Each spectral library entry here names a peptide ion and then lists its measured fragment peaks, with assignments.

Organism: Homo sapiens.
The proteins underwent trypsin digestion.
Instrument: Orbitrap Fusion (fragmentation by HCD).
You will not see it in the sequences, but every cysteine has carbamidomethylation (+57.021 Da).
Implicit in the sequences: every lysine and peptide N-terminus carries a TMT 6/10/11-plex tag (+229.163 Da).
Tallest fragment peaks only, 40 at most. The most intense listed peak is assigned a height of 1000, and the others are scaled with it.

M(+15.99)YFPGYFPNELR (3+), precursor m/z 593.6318
BEGIN PEAKS
120.081 (1000) = immonium F
133.043 (146)
136.076 (362) = immonium Y
149.545 (118)
149.552 (128)
175.119 (153) = y1
230.170 (173) = cleaved tag
280.111 (80)
314.674 (107) = y5(2+)
355.070 (116)
376.275 (637)
377.206 (107) = b1
473.328 (91)
487.308 (119)
489.359 (110)
490.321 (106)
503.267 (98)
504.334 (452)
531.289 (90) = y4
540.269 (192) = b2
560.398 (106)
590.299 (192)
603.406 (114)
628.341 (614) = y5
631.434 (129)
651.403 (469)
661.372 (142)
687.337 (245) = b3
689.367 (725)
758.444 (90)
775.409 (174) = y6
777.414 (110) = b5-64
811.434 (377)
836.436 (646)
841.412 (294) = b5
924.519 (94)
949.522 (220)
995.496 (105) = y8
1004.474 (111) = b6
1092.545 (160) = y9
END PEAKS
Match probability: 99%